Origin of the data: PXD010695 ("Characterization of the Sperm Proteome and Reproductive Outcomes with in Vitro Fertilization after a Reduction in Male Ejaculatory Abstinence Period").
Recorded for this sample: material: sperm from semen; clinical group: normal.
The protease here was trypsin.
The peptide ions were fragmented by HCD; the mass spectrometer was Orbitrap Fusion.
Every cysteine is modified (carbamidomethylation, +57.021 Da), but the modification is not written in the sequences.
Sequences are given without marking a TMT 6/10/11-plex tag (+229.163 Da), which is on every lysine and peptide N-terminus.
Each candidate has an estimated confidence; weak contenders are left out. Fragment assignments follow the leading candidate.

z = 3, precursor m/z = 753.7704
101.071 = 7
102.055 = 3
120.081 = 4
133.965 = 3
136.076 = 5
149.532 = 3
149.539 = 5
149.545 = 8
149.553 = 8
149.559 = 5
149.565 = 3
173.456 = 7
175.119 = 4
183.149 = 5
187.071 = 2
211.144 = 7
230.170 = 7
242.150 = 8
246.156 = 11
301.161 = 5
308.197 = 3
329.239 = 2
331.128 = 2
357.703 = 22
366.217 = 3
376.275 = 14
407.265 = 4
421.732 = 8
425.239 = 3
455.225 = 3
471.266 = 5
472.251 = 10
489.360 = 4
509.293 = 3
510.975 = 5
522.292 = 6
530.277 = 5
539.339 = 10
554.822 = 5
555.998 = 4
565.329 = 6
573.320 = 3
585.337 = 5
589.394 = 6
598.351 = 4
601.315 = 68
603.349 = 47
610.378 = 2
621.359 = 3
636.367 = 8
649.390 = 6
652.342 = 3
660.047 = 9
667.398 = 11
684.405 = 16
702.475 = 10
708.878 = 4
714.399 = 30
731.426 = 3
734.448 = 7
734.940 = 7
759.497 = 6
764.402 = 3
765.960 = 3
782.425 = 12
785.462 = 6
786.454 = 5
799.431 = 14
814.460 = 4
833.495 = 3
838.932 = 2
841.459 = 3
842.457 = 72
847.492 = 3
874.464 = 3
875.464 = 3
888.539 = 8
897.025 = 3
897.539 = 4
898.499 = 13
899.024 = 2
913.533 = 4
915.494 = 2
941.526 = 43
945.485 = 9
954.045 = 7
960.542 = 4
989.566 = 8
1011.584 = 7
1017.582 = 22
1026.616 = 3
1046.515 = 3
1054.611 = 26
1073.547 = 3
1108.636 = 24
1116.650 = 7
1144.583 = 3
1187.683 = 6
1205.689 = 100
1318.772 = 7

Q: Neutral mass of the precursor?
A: That works out to 2258.289 Da: (m/z − 1.00728) × 3.

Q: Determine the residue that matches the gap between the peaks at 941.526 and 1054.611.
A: A difference of 113.085 is observed; it matches leucine or isoleucine (L/I), residue mass 113.084.

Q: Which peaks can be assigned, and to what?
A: {"y1+": 175.119, "y2+": 246.156, "y4+": 472.251, "y5+": 585.337, "y6+": 684.405, "y7+": 799.431, "y8+": 898.499, "y9+": 1011.584, "y10+": 1108.636, "y10++": 554.822, "y11+": 1205.689, "y11++": 603.349, "y12+": 1318.772, "b4+": 530.277, "b5+": 601.315, "b6+": 714.399, "b7+": 842.457, "b8+": 941.526, "b9+": 1054.611, "y4-NH3+": 455.225, "y11-H2O+": 1187.683, "a5+": 573.320, "a7+": 814.460, "a8+": 913.533, "a9+": 1026.616, "int(LP-CO)": 183.149, "int(GE)": 187.071, "int(LP)": 211.144, "int(LQ)": 242.150, "int(LPP)": 308.197, "int(VLPP)": 407.265, "int(PLVD)": 425.239, "int(PPLVD)": 522.292, "int(PPLVDV)": 621.359, "immonium Q": 101.071, "immonium E": 102.055, "intact tag": 230.170}

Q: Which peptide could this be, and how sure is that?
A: GGEGALQVLPPLVDVIPEAR
Probability correct: 99%

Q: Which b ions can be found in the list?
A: b4, b5, b6, b7, b8 and b9.